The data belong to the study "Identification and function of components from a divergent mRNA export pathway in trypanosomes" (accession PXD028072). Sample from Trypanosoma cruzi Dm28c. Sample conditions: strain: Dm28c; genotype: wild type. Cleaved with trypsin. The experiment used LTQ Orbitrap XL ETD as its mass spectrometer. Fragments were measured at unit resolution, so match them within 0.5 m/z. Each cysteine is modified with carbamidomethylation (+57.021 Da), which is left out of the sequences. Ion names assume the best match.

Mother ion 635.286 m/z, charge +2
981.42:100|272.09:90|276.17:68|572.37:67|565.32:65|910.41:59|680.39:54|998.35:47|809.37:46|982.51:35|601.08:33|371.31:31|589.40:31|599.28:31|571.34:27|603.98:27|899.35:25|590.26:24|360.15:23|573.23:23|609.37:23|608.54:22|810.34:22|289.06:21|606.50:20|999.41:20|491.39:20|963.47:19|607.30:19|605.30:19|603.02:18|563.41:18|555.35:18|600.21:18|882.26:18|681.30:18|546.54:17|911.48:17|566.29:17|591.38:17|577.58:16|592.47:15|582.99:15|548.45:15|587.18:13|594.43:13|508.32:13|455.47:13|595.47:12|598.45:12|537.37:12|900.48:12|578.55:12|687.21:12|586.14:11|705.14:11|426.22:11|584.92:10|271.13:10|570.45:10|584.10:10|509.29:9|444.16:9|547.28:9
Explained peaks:
  371.31 y3
  508.32 y4
  565.32 y5
  680.39 y6
  809.37 y7
  910.41 y8
  981.42 y9
  555.35 y10++
  289.06 b2
  360.15 b3
  899.35 b8
  998.35 b9
  963.47 y9-H2O
  271.13 b2-H2O
  444.16 b4-NH3
  687.21 b6-H2O
  882.26 b8-NH3
  272.09 y2 or b2-NH3
  566.29 y5 isotope
  681.30 y6 isotope
  810.34 y7 isotope
  900.48 b8 isotope
  911.48 y8 isotope
  982.51 y9 isotope
  999.41 b9 isotope
Ranking:
#1 CQATEDGHVPR (prob. 99%)
Formula: C50H80N18O19S | Explained intensity: 51% | Bonds covered: 9 of 10 | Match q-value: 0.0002 | Protein: Prostaglandin F2alpha synthase (TCDM_00059, V5BT91) | Protein positions: 30-40 | Taxon: Trypanosoma cruzi